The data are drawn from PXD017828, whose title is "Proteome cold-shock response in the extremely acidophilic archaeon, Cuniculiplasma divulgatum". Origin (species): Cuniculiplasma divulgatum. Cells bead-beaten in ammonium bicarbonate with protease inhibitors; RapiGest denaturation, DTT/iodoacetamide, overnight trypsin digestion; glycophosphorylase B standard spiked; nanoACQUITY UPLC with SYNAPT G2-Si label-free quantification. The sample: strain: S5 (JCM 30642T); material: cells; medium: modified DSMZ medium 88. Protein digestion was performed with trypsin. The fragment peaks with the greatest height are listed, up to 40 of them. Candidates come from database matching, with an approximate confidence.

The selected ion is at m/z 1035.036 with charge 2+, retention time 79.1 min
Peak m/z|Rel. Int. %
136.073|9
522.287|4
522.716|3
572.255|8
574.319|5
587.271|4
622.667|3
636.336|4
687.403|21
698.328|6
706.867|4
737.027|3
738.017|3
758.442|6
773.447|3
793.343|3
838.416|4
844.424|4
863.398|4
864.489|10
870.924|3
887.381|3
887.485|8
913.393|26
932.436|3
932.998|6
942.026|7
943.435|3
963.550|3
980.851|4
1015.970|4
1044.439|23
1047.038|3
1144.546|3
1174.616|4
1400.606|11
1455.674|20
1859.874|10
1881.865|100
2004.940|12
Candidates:
1. GFPYGATGVGQAVEAYLQLK [60%]
2. anything else [40%]
Marked peaks: 864.49 y7; 963.55 y8; 933.00 y18(2+); 136.07 Y immonium